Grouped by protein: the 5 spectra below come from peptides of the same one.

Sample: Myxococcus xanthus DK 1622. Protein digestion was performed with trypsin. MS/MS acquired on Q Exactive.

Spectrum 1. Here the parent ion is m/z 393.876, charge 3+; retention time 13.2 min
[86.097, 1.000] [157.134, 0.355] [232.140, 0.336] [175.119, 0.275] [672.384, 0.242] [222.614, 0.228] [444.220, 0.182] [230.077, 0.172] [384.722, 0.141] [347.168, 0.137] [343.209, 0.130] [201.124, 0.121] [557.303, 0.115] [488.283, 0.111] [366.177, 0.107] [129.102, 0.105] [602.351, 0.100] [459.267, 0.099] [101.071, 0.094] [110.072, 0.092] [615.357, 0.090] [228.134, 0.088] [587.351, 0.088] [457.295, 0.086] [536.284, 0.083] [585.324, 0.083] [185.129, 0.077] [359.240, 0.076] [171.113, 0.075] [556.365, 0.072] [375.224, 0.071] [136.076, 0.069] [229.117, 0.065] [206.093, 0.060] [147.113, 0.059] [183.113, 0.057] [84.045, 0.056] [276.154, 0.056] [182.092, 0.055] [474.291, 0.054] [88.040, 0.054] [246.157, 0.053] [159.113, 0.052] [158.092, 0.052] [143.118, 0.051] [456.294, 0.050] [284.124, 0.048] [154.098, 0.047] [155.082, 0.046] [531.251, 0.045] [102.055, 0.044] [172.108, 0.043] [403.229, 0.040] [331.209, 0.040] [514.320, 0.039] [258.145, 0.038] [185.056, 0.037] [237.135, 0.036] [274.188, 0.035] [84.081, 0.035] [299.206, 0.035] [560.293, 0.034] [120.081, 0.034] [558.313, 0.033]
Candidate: VEHVALSPDGR
Match confidence: 99%
Interpreted peaks: 84.05 is Imm-E-H2O | 86.10 is Imm-L/I | 88.04 is Imm-D | 102.06 is Imm-E | 110.07 is Imm-H | 143.12 is int. VA-CO | 157.13 is int. AL-CO | 158.09 is y1-NH3 | 171.11 is int. VA | 175.12 is y1 | 185.13 is int. AL | 201.12 is a2 | 222.61 is y4++ | 229.12 is b2 | 232.14 is y2 | 237.14 is int. HV | 347.17 is y3 | 366.18 is b3 | 444.22 is y4 | 531.25 is y5 | 536.28 is b5

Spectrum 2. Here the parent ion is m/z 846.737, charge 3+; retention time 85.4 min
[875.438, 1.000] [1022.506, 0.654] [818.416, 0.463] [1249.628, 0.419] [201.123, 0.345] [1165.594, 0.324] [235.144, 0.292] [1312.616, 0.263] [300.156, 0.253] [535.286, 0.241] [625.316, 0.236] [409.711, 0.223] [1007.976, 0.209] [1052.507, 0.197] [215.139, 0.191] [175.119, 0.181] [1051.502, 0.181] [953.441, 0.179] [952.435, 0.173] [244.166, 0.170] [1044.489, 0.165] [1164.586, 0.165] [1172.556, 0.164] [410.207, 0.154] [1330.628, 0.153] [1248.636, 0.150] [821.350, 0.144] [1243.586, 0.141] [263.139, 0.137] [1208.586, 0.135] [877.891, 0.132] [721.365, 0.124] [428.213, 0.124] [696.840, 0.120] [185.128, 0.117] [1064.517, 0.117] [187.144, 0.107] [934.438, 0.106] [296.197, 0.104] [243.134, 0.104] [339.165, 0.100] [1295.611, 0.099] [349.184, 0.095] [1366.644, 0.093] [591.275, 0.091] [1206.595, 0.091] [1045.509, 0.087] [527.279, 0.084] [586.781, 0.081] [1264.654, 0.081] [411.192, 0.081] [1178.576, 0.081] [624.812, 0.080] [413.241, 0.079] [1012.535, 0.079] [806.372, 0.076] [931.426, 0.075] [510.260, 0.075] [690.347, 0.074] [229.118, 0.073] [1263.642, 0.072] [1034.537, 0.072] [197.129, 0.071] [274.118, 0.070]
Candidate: VYETATHELQASWFGPWSVSSR
Match confidence: 99%
Interpreted peaks: 175.12 is y1 | 215.14 is int. EL-CO | 235.14 is a2 | 243.13 is int. EL | 263.14 is b2 | 274.12 is int. SW | 349.18 is y3 | 409.71 is y7++ | 535.29 is y5 | 586.78 is b10++ | 721.37 is y6 | 818.42 is y7 | 875.44 is y8 | 931.43 is b8 | 1022.51 is y9 | 1044.49 is b9 | 1172.56 is b10 | 1208.59 is y10 | 1243.59 is b11 | 1295.61 is y11 | 1312.62 is b12-H2O | 1330.63 is b12 | 1366.64 is y12

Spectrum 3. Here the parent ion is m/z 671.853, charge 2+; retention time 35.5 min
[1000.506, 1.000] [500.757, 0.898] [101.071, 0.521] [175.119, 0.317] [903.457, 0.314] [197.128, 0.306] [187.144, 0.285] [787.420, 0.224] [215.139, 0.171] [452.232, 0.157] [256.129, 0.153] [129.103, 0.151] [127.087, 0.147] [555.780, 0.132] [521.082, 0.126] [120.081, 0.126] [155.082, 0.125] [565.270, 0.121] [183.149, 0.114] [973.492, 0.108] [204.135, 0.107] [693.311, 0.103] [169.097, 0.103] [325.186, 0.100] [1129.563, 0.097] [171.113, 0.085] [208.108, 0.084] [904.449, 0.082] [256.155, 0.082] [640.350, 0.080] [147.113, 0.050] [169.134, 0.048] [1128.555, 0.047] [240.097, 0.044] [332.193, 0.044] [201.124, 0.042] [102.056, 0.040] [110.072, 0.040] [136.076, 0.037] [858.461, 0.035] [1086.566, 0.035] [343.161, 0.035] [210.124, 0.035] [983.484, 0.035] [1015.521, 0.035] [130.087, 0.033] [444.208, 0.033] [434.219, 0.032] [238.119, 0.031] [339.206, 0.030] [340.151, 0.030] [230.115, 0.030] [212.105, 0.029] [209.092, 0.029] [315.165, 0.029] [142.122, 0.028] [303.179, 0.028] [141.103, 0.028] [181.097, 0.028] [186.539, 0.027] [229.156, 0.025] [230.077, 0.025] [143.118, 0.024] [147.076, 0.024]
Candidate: LTQPPLQMMQR
Match confidence: 99%
Interpreted peaks: 101.07 is Imm-Q | 175.12 is y1 | 187.14 is a2 | 197.13 is b2-H2O | 212.11 is int. TQ-H2O | 215.14 is b2 | 230.12 is int. TQ | 303.18 is y2 | 325.19 is b3-H2O | 339.21 is int. PLQ | 434.22 is y3 | 452.23 is y7++ | 500.76 is y8++ | 693.31 is y5 | 903.46 is y7 | 983.48 is y8-NH3 | 1000.51 is y8 | 1128.56 is y9

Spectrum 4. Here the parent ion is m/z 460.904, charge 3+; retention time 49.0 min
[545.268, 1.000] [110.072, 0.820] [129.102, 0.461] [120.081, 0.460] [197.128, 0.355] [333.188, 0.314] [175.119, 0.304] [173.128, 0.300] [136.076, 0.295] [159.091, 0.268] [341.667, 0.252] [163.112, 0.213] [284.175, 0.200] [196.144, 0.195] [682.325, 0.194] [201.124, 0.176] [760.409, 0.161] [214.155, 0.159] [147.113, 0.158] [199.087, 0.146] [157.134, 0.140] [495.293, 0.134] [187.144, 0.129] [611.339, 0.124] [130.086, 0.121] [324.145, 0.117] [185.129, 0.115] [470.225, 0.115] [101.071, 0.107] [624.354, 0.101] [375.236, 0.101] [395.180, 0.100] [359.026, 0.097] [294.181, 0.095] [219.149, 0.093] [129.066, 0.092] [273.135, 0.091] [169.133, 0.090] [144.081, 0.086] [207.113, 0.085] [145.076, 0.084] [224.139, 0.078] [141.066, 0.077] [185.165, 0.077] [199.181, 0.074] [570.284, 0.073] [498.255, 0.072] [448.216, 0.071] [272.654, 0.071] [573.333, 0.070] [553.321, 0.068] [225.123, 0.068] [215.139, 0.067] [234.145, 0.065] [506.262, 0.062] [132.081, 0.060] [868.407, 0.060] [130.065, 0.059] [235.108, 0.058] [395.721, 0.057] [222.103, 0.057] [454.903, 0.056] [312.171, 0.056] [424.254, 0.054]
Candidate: QLSLAWHPDGTR
Match confidence: 99%
Interpreted peaks: 101.07 is a1 | 110.07 is Imm-H | 157.13 is int. LA-CO | 159.09 is Imm-W | 173.13 is int. LS-CO | 175.12 is y1 | 185.13 is int. LA | 201.12 is int. LS | 214.16 is a2 | 224.14 is b2-H2O | 225.12 is b2-NH3 | 273.14 is y5++ | 324.15 is int. WH | 333.19 is y3 | 341.67 is y6++ | 395.18 is int. AWH | 424.25 is b4-H2O | 448.22 is y4 | 454.90 is precursor-H2O+++ | 470.23 is y8++ | 495.29 is b5-H2O | 545.27 is y5 | 570.28 is y10++ | 682.33 is y6 | 868.41 is y7

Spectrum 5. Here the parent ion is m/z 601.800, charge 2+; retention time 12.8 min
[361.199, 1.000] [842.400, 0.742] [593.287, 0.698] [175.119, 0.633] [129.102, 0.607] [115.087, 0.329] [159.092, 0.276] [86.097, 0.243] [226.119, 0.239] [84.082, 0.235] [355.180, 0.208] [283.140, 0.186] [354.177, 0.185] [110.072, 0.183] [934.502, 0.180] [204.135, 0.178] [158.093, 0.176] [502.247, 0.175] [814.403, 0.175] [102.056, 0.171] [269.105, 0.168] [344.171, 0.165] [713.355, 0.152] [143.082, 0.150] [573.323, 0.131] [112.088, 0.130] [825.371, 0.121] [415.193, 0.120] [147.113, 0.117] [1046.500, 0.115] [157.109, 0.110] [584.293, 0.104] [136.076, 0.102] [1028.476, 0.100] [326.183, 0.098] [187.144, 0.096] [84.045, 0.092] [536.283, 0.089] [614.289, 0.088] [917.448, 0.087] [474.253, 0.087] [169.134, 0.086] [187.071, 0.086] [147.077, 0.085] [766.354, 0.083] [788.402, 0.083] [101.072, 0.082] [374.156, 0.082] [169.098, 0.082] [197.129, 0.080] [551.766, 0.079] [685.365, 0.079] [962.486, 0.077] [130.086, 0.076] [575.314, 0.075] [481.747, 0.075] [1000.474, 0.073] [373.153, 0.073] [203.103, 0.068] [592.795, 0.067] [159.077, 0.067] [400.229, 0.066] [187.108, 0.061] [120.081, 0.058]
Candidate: REEQAVEWR
Match confidence: 99%
Interpreted peaks: 84.05 is Imm-E-H2O | 101.07 is Imm-Q | 102.06 is Imm-E | 112.09 is Imm-R-NH3 | 157.11 is y1-H2O | 158.09 is y1-NH3 | 159.09 is Imm-W | 175.12 is y1 | 344.17 is y2-NH3 | 361.20 is y2 | 415.19 is b3 | 592.80 is precursor-H2O++ | 593.29 is precursor-NH3++ | 614.29 is b5 | 685.37 is a6 | 713.36 is b6 | 788.40 is y6 | 814.40 is a7 | 825.37 is b7-NH3 | 842.40 is b7 | 917.45 is y7 | 1028.48 is b8

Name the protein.
WD domain G-beta repeat protein (MXAN_3792, Q1D5U9).

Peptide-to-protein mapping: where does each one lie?
REEQAVEWR (186-194), VYETATHELQASWFGPWSVSSR (394-415), LTQPPLQMMQR (580-590), VEHVALSPDGR (598-608), QLSLAWHPDGTR (728-739).

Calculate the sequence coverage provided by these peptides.
Coverage: 65 of 799 residues, 8%.